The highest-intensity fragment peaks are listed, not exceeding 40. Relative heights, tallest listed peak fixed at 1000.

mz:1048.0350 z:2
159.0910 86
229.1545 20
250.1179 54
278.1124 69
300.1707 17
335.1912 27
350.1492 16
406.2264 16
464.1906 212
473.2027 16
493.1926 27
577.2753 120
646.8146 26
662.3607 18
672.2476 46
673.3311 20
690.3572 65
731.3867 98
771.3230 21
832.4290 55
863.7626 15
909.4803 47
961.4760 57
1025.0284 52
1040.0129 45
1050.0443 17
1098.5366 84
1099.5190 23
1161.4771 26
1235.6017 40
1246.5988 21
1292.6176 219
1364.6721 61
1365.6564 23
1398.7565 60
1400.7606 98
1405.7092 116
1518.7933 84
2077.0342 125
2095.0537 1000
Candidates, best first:
1. NYWLLIGHHETPLS(fo)ASTK, 0.85
Monoisotopic mass: 2094.0534 Da | Precursor error: +1.0 ppm | Intensity explained: 81% | Bond coverage: 12 of 17 | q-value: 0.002 | Organism: Homo sapiens | Order not fixed by the main ion series: N1-Y2, P12-S14, S16-K18
Annotation: y3 at 335.1912, y4 at 406.2264, y7 at 731.3867, y8 at 832.4290, y9 at 961.4760, y10 at 1098.5366, y11 at 1235.6017, y12 at 1292.6176, y12++ at 646.8146, y13 at 1405.7092, y14 at 1518.7933, y16++ at 909.4803, b2 at 278.1124, b3 at 464.1906, b4 at 577.2753, b5 at 690.3572, b11 at 1364.6721, b5-NH3 at 673.3311, b10-NH3 at 1246.5988, a2 at 250.1179, a5 at 662.3607, prec at 2095.0537, internal WL at 300.1707, internal YW at 350.1492, immonium W at 159.0910

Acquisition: The sample under study is from Homo sapiens. Recorded for this sample: strain: LS174T; material: colon epithelial cell line. The protein sample was treated with trypsin for digestion. Source instrument: Q Exactive. Where isotope peaks gave a fragment's charge, it was converted to its singly charged m/z.